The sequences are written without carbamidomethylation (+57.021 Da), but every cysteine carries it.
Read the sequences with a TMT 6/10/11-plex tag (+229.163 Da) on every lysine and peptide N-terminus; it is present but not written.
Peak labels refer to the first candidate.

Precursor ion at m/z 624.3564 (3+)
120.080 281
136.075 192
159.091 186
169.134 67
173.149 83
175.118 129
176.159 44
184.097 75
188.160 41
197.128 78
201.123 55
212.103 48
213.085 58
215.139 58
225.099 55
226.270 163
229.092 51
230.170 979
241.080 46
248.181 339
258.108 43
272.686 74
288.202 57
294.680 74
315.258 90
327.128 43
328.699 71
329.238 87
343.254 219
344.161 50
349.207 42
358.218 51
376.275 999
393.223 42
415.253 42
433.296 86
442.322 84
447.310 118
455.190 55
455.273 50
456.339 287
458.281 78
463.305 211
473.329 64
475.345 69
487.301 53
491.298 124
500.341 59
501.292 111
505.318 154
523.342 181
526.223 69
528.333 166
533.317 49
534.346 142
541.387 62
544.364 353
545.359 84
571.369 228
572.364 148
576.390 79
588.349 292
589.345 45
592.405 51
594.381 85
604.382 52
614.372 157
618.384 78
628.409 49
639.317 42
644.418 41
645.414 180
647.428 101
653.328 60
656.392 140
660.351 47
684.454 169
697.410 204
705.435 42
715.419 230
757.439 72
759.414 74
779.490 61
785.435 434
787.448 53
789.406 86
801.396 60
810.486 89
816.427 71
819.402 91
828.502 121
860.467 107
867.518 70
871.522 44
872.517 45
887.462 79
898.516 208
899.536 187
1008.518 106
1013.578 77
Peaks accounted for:
376.275  y1
491.298  y2
588.349  y3
294.680  y3^2+
759.414  y5
860.467  y6
415.253  b2
528.333  b3
656.392  b4
785.435  b5
898.516  b6
500.341  a3
757.439  a5
327.128  int NPD
230.170  cleaved tag
Ranked matches: {"QGLQELITGNPDK": "high"}
Error: -4.9 ppm | Bonds covered: 10 of 12 | Species: Homo sapiens | Precursor neutral mass: 1870.047 Da | Residues whose order the peaks leave open: Q1-G2, G9-N10

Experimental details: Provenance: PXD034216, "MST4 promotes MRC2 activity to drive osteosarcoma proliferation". The sample was prepared from Homo sapiens. The study examines how the kinase MST4 drives osteosarcoma cell proliferation. SaOS-2 osteosarcoma cells overexpressing MST4 were compared with empty-vector control cells (three dish replicates each) by TMT-labelled quantitative proteomics, with follow-up PRM validation and siRNA knockdown of candidate proteins. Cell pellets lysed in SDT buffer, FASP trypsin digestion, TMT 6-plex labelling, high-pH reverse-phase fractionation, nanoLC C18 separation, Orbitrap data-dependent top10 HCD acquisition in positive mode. Recorded for this sample: strain: SaOS-2; material: osteosarcoma cells; tmt mix: MST4 overexpression and empty vector control, three replicates each. Digestion protease: trypsin. How were the spectra acquired? On Orbitrap Fusion, using HCD.